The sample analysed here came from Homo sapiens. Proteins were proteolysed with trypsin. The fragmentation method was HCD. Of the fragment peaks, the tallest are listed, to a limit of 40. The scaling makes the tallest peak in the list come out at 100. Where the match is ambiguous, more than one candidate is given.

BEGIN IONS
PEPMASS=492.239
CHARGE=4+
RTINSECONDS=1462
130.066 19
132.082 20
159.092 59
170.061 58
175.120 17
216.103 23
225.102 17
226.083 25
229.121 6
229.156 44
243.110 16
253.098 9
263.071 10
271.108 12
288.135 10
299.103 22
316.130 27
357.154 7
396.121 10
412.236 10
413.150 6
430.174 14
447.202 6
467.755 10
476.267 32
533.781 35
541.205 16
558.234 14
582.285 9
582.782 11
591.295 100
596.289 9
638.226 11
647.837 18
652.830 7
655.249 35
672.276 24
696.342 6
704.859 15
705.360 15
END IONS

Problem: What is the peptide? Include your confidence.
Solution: {"WENQNIDDQHQNLRR": "99%"}

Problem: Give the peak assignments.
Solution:
| m/z | ion |
|---|---|
| 159.092 | immonium W |
| 175.120 | y(1) |
| 229.121 | internal-ID |
| 243.110 | internal-NQ |
| 288.135 | a(2) |
| 316.130 | b(2) |
| 357.154 | internal-NQN |
| 412.236 | y(6)++ |
| 413.150 | b(3)-NH3 |
| 430.174 | b(3) |
| 467.755 | y(7)-NH3++ |
| 476.267 | y(7)++ |
| 533.781 | y(8)++ |
| 541.205 | b(4)-NH3 |
| 558.234 | b(4) |
| 582.285 | y(9)-H2O++ |
| 582.782 | y(9)-NH3++ |
| 591.295 | y(9)++ |
| 647.837 | y(10)++ |
| 655.249 | b(5)-NH3 |
| 672.276 | b(5) |
| 696.342 | y(11)-NH3++ |
| 704.859 | y(11)++ |
| 705.360 | y(11)++ M+1 |